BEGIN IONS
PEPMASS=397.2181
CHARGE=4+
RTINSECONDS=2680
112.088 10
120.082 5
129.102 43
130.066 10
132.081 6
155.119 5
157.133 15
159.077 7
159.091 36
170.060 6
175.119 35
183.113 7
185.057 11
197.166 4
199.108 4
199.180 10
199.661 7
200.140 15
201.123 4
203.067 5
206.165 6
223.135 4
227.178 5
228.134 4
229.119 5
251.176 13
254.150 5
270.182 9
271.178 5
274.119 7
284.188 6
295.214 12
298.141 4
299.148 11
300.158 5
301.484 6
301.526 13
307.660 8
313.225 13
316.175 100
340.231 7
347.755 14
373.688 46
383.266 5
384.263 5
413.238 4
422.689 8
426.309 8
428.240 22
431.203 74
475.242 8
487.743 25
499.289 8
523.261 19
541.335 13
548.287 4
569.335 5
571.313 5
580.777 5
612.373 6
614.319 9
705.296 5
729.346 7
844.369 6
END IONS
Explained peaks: imm. R-NH3 = 112.088, imm. W = 159.091, y1 = 175.119, b2-NH3 = 183.113, internal IL-CO = 199.180, b2 = 200.140, internal LD-CO = 201.123, y3²⁺ = 223.135, internal IL = 227.178, internal LD = 229.119, b3-H2O = 295.214, internal LDA = 300.158, y4-NH3²⁺ = 307.660, b3 = 313.225, y4²⁺ = 316.175, y5²⁺ = 373.688, internal ILDA = 413.238, y6-NH3²⁺ = 422.689, b4 = 426.309, y3-NH3 = 428.240, y6²⁺ = 431.203, y7²⁺ = 487.743, y8²⁺ = 523.261, b5 = 541.335, y9²⁺ = 580.777, b6 = 612.373, y4-NH3 = 614.319, y5-NH3 = 729.346, y6-NH3 = 844.369
Best candidate: AKILDAIDDWNRR (firm, 99%)
Monoisotopic mass: 1584.8372 Da
Bond coverage: 10 of 12
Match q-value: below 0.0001
Species: Streptomyces peucetius
Precursor neutral mass: 1584.843 Da
Stretches of unproven order: A1-K2, N11-R12

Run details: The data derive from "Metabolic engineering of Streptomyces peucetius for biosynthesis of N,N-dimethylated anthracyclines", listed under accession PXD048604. This sample is of Streptomyces peucetius subsp. caesius origin. Protease used: trypsin. Peptides were fragmented with HCD and the spectra were recorded on Q Exactive HF.